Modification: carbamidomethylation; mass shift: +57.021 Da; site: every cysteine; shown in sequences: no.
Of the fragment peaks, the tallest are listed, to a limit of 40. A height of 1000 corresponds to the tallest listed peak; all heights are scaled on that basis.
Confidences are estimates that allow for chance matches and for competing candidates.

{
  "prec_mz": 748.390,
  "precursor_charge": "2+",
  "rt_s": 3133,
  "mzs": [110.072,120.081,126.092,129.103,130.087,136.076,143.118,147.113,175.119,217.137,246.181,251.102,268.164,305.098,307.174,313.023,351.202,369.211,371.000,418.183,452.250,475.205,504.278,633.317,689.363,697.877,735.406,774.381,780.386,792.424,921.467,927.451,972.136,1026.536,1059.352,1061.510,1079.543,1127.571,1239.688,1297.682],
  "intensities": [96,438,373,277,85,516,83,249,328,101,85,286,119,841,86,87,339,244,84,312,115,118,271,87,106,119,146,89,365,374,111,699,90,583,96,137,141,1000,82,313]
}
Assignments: 175.119 (y1), 504.278 (y4), 633.317 (y5), 780.386 (y6), 927.451 (y7), 1026.536 (y8), 1127.571 (y9), 369.211 (b3), 1079.543 (b9), 351.202 (b3-H2O), 452.250 (b4-H2O), 1061.510 (b9-H2O), 120.081 (Imm-F)
ID: [+42.0106]-TPKTVFFESLER
Assignment confidence: very likely
Also possible: TPK[+42.0106]TVFFESLER (long shot)
Calculated monoisotopic mass: 1494.7718 Da | Explained intensity: 47% | Backbone bonds with an ion: 8 of 11 | From protein: Ubiquitin-like modifier-activating enzyme 6 (UBA6, A0AVT1)

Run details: Biological source: Homo sapiens. Digestion of the proteins employed trypsin. Precursor fragmentation: HCD.